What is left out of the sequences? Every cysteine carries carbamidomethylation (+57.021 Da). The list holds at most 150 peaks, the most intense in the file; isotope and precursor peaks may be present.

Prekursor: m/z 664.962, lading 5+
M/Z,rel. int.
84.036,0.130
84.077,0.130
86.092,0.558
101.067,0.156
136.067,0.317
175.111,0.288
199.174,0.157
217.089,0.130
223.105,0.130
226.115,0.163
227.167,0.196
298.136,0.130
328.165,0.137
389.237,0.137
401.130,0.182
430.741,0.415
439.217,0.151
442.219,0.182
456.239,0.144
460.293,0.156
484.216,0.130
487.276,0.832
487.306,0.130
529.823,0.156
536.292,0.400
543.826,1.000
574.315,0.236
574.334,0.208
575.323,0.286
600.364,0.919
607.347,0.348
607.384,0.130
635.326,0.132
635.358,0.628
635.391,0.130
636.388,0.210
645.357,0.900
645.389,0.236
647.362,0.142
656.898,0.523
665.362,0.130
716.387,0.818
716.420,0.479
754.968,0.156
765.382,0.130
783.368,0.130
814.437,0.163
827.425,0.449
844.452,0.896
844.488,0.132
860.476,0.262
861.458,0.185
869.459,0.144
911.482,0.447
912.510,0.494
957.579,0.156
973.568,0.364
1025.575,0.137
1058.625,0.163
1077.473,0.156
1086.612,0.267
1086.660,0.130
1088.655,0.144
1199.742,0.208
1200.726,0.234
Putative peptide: IREHVPQLLLLLTAGQSEDSYLQAANALTR
ID confidence: fairly confident
Matched intensity: 48%
Cleavages seen: 12 of 29
Organism: Homo sapiens
Observed mass: 3319.774 Da
Peak labels: b7++ 430.741 | y4 460.293 | b8++ 487.276 | b4 536.292 | b9++ 543.826 | y5 574.334 | b10++ 600.364 | b5 635.358 | y6 645.357 | b11++ 656.898 | y7 716.420 | b13-H2O++ 754.968 | y8-NH3 827.425 | y8 844.452 | b7 860.476 | b8 973.568 | b9 1086.660 | b10 1199.742

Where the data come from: The sample under study is from Homo sapiens. Peptides were produced with trypsin as the protease. Spectrometer: TripleTOF 5600.